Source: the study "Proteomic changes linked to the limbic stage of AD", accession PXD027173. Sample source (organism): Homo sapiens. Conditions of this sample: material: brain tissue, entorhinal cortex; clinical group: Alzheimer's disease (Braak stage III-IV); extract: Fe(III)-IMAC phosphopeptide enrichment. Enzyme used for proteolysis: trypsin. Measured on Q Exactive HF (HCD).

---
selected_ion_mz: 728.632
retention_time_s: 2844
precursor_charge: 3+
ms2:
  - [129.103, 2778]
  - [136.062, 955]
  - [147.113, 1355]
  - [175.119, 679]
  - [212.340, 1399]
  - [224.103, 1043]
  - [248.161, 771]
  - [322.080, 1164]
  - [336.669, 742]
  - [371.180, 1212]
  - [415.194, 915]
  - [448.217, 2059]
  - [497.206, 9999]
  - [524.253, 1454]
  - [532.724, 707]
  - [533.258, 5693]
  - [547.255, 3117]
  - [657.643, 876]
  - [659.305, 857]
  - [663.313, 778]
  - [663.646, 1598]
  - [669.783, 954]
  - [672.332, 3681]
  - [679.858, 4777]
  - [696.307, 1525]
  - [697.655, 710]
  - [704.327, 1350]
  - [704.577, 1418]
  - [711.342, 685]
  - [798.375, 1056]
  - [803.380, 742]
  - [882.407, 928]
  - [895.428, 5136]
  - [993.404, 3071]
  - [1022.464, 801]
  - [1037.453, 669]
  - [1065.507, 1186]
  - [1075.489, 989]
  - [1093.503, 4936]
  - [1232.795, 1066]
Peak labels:
m/z 175.12: y1 +R
m/z 672.33: y6
m/z 336.67: y6++
m/z 993.40: y9 +PGS[+79.9663]
m/z 497.21: y9++
m/z 532.72: y10++ +A
m/z 415.19: b3 +EER
m/z 711.34: b7
m/z 882.41: b10 +GGG
m/z 371.18: y7-H3PO4++
m/z 798.38: y8-H3PO4
m/z 895.43: y9-H3PO4
m/z 448.22: y9-H3PO4++
m/z 1022.46: b12-H3PO4
m/z 1093.50: b13-H3PO4
m/z 547.26: b13-H3PO4++
m/z 322.08: PGS[+79.9663] internal
Suggested sequence: EERPGAAGGGAS[+79.9663]APGS[+79.9663]PEEAAR (90%)
Modifications: phosphorylation on S12 and phosphorylation on S16
Elemental formula: C81H132N28O39P2
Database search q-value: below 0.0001
Protein: Protocadherin-8 (PCDH8, O95206)
Protein's organism: Homo sapiens